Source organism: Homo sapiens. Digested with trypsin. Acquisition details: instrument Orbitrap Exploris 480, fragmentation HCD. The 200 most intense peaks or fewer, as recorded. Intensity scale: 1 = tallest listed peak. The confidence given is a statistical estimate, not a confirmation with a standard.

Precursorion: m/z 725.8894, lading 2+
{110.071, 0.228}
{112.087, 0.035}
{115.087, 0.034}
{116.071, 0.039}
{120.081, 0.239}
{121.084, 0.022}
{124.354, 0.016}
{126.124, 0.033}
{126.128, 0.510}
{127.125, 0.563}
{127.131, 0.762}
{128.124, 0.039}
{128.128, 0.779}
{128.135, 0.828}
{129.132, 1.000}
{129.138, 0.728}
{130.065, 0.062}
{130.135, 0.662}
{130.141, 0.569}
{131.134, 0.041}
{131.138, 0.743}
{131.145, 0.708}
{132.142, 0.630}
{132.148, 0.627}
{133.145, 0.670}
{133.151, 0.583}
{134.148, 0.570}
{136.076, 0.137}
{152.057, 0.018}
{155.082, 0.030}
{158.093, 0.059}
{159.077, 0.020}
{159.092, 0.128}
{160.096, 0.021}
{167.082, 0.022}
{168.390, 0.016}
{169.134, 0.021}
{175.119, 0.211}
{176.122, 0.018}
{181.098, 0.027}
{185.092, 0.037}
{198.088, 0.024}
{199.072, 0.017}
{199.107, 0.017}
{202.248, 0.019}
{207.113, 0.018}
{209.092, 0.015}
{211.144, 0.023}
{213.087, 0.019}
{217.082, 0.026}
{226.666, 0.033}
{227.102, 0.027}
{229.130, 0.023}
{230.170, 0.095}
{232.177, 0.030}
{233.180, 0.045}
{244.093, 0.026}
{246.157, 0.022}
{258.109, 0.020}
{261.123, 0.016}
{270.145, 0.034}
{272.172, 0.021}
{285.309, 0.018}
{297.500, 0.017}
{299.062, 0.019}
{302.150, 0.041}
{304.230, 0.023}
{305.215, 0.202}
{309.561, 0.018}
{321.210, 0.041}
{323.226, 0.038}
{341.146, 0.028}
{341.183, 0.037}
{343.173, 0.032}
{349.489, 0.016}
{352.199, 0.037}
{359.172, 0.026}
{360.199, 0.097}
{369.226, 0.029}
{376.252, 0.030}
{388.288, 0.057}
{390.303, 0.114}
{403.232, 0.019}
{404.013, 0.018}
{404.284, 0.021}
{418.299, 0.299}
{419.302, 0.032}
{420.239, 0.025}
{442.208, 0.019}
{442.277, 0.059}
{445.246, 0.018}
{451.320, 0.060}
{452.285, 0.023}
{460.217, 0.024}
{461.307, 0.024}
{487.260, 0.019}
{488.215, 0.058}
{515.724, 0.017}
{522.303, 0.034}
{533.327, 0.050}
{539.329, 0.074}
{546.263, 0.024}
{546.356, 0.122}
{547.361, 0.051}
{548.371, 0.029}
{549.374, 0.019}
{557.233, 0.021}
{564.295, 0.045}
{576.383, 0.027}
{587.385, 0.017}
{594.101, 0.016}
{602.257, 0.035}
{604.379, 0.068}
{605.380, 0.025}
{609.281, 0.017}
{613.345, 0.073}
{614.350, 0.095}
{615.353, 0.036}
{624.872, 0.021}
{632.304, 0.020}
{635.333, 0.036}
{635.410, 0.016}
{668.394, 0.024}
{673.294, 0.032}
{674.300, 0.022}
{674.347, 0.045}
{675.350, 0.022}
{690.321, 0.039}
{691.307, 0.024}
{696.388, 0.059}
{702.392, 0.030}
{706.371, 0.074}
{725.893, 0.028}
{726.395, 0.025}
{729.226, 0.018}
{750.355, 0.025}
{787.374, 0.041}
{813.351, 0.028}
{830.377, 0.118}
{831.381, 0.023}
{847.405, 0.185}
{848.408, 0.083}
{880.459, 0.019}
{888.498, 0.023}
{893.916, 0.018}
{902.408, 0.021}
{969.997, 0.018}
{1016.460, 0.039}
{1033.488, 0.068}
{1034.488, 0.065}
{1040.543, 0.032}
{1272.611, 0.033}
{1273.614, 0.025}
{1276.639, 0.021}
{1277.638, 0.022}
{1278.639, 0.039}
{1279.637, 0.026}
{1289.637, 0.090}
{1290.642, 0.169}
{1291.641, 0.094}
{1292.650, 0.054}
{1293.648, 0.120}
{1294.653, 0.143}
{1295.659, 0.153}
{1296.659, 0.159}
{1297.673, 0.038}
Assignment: (+304.21)-LWPGFGENAR, confident, 99%
Modified residues: a TMTpro tag on the N-terminus | Calculated mass: 1449.7689 Da | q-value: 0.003 | Source protein: Phosphoenolpyruvate carboxykinase [GTP], mitochondrial (PCK2, Q16822) | Taxon: Homo sapiens | Measured neutral mass: 1449.764 Da
Fragment annotation:
- 112.087: immonium R-NH3
- 120.081: immonium F
- 121.084: immonium F isotope
- 126.124: reporter
- 126.128: reporter
- 127.125: reporter
- 127.131: reporter
- 128.124: reporter
- 128.128: reporter
- 128.135: reporter
- 129.132: reporter
- 129.138: reporter
- 130.135: reporter
- 130.141: reporter
- 131.134: reporter
- 131.138: reporter
- 131.145: reporter
- 132.142: reporter
- 132.148: reporter
- 133.145: reporter
- 133.151: reporter
- 134.148: reporter
- 158.093: y1-NH3
- 159.092: immonium W
- 160.096: immonium W isotope
- 175.119: y1
- 176.122: y1 isotope
- 229.130: y2-NH3
- 246.157: y2
- 302.150: PGF internal
- 305.215: tag ion
- 343.173: y3-NH3
- 359.172: PGFG internal
- 360.199: y3
- 390.303: a1
- 418.299: b1
- 419.302: b1 isotope
- 488.215: PGFGE internal
- 546.263: y5
- 576.383: a2
- 602.257: PGFGEN internal
- 604.379: b2
- 605.380: b2 isotope
- 725.893: precursor++
- 726.395: precursor++ isotope
- 750.355: y7
- 830.377: y8-NH3
- 831.381: y8-NH3 isotope
- 847.405: y8
- 848.408: y8 isotope
- 1016.460: y9-NH3
- 1033.488: y9
- 1034.488: y9 isotope